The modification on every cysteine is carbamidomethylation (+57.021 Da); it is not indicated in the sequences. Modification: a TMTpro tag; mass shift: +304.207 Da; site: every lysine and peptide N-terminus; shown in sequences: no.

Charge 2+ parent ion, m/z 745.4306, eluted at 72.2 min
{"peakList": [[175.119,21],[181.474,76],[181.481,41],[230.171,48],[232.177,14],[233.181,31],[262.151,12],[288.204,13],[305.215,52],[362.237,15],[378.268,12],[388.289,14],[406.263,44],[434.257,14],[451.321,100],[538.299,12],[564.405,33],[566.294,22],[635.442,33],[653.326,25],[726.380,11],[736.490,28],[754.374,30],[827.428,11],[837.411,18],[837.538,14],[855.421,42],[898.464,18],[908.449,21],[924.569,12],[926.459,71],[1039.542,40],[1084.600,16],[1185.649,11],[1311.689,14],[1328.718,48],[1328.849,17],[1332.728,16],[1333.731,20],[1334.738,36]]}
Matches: {"TCSTTALK": 0.99}
Molecular formula: C51[13C]14H114N12[15N]4O20S | Theoretical neutral mass: 1488.8467 Da | Mass error: -0.0 ppm | Bonds covered: 7 of 7 | Measured neutral mass: 1488.847 Da | Order not shown by the fragments: none
Interpreted peaks: {"y1": 451.321, "y2": 564.405, "y3": 635.442, "y4": 736.490, "y5": 837.538, "y6": 924.569, "y7": 1084.600, "b1": 406.263, "b2": 566.294, "b3": 653.326, "b4": 754.374, "b5": 855.421, "b6": 926.459, "b7": 1039.542, "b5-H2O": 837.411, "b6-H2O": 908.449, "a1": 378.268, "a2": 538.299, "a4": 726.380, "a5": 827.428, "a6": 898.464, "tag ion": 305.215}

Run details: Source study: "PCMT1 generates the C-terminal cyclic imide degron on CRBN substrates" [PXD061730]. Organisms in this study: Homo sapiens and Mus musculus. Sample conditions: run type: fraction series; material: hippocampus; tmt channels: wild type and Crbn knockout mice (4 each); fraction: 14. Peptides were produced with trypsin as the protease. Instrument: Orbitrap Eclipse (fragmentation by HCD).